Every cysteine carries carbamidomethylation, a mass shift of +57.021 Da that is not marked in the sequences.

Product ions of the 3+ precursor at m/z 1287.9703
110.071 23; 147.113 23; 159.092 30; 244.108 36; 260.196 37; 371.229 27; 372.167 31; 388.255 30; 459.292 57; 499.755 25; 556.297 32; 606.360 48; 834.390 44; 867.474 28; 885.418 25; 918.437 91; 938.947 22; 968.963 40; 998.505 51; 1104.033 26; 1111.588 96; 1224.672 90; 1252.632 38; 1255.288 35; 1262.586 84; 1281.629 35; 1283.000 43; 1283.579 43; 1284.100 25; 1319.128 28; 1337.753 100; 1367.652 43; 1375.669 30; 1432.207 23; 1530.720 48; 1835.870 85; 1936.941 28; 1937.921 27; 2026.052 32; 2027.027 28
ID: [+42.0106]-GWGQLTSNLLLIGMEGNVTPAHYDEQQNFFAQIK
Conf.: 99%
Lower-ranked matches: n/a
Elemental formula: C174H261N45O53S; Theoretical neutral mass: 3860.8832 Da; Intensity explained: 58%; Cleavages seen: 17 of 33; Species: Homo sapiens; Order taken from the database: G1-L9, G13-E15, G16-V18, P20-A21, E25-Q27, N28-F29
Peak labels:
m/z 147.11: y1
m/z 260.20: y2
m/z 388.26: y3
m/z 459.29: y4
m/z 606.36: y5
m/z 867.47: y7
m/z 1252.63: y10
m/z 1367.65: y11
m/z 1530.72: y12
m/z 834.39: y13(2+)
m/z 1835.87: y15
m/z 918.44: y15(2+)
m/z 968.96: y16(2+)
m/z 1104.03: y19(2+)
m/z 1262.59: y22(2+)
m/z 1319.13: y23(2+)
m/z 1375.67: y24(2+)
m/z 1432.21: y25(2+)
m/z 2027.03: b19
m/z 371.23: y3-17
m/z 244.11: int. WG
m/z 372.17: int. WGQ
m/z 110.07: Imm-H
m/z 159.09: Imm-W

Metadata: The origin of the sample is Homo sapiens. Cleaved with trypsin. Fragmentation | HCD.